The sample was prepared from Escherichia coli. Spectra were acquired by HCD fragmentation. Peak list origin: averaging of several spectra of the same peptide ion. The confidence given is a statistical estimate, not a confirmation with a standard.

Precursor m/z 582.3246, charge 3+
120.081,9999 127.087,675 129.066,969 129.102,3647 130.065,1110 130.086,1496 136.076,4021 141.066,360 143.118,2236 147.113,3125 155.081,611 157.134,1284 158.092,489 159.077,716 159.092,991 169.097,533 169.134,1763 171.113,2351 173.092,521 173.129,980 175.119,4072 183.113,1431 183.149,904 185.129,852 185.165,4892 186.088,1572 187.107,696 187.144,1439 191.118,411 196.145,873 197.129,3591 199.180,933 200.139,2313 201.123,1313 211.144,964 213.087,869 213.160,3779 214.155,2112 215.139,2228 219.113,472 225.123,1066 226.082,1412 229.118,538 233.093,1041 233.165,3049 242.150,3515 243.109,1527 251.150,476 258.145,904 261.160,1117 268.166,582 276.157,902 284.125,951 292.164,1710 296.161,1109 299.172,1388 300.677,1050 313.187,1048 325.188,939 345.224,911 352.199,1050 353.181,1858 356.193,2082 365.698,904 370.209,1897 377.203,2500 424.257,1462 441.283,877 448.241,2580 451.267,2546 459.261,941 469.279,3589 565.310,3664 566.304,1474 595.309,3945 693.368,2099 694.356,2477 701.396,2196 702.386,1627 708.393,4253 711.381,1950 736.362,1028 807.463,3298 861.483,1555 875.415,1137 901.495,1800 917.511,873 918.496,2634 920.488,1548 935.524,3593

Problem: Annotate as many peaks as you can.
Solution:
120.08 immonium F
129.07 internal-AG
129.10 y1-H2O
130.09 y1-NH3
147.11 y1
155.08 internal-AT-H2O
157.13 internal-LA-CO
173.09 internal-AT
185.13 internal-LA
185.17 internal-VL-CO
191.12 internal-FA-CO
213.16 internal-VL
214.16 a2
219.11 internal-FA
225.12 b2-NH3
233.17 internal-LF-CO
242.15 b2
243.11 internal-NQ
258.15 y2-H2O
261.16 internal-LF
276.16 y2
296.16 b3-NH3
313.19 b3
352.20 b4-H2O
353.18 b4-NH3
356.19 internal-QVQ
370.21 b4
377.20 y3
441.28 a5
448.24 y4
451.27 b5-H2O
459.26 y8-H2O(2+)
469.28 b5
565.31 b6-H2O
566.30 b6-H2O 13C
595.31 y5
693.37 b7-H2O
694.36 b7-NH3
708.39 y6
711.38 b7
807.46 y7
917.51 y8-H2O
918.50 y8-NH3
920.49 b9-H2O
935.52 y8

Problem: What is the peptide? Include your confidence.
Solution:
- QLAGVNQVQVLFATEK (99%)

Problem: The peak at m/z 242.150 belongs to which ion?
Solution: m/z 242.150, ion b2, the first 2 residues (QL), charge 1+.